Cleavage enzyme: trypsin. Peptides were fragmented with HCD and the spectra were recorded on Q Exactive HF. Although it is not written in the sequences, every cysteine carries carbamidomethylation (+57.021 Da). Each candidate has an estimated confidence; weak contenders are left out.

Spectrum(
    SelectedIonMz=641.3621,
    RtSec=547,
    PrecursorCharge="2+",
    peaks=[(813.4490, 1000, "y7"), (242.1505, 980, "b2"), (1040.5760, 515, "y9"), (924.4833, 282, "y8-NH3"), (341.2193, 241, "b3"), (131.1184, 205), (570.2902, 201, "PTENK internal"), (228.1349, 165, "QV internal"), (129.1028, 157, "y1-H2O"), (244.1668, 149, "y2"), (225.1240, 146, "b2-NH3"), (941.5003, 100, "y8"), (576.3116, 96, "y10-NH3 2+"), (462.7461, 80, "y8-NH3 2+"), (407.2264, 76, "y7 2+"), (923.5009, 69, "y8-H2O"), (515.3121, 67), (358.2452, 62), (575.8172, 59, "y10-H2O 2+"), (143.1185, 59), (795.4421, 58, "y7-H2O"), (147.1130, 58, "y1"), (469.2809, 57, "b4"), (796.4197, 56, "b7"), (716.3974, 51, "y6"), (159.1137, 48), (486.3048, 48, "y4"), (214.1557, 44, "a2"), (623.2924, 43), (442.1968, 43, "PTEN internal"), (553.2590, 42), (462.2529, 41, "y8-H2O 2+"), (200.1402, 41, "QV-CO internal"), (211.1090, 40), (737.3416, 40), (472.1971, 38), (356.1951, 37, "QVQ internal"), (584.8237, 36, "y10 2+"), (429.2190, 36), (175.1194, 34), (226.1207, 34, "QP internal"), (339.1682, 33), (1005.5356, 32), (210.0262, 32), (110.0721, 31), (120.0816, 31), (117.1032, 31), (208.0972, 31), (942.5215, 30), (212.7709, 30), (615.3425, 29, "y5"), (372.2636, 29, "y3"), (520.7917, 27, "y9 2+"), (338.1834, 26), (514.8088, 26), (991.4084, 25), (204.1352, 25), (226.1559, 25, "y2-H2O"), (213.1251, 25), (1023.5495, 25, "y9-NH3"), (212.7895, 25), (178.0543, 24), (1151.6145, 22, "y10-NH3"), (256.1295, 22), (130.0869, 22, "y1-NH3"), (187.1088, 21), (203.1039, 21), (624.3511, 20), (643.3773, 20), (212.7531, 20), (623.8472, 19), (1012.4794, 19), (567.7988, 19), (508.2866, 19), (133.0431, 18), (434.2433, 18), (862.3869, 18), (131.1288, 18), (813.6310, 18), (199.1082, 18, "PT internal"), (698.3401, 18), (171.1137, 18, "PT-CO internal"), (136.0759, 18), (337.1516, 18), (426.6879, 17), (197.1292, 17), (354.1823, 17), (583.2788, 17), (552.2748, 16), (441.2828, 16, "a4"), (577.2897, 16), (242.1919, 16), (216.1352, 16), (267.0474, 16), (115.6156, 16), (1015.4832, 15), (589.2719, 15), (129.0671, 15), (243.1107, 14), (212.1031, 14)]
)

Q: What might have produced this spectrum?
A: IQVQPTENKPK
Match probability: 0.99

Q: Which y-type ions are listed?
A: y1, y2, y3, y4, y5, y6, y7, y8, y9 and y10.

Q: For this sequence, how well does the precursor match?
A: m/z calculated: 641.3617. Resulting error: +0.6 ppm.